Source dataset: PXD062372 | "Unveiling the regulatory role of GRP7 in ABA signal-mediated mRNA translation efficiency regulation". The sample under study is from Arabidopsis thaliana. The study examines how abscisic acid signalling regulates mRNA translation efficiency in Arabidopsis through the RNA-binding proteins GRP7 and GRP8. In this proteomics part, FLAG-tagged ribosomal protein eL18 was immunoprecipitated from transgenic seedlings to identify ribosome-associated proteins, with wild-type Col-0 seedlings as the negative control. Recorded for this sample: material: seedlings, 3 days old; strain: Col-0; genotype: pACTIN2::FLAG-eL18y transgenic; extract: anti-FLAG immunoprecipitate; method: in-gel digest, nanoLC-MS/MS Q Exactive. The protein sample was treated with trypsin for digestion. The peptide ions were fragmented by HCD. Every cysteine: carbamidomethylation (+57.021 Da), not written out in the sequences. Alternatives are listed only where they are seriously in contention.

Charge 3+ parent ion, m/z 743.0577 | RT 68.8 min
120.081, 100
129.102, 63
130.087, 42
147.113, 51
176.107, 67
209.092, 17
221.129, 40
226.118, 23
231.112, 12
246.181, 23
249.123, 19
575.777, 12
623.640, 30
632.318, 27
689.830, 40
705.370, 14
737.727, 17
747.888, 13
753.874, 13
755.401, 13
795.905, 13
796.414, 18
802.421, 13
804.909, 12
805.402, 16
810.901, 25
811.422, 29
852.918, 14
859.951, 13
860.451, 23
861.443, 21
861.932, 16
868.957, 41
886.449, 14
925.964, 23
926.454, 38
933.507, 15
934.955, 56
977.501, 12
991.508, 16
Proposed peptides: not identified
Observed mass: 2226.151 Da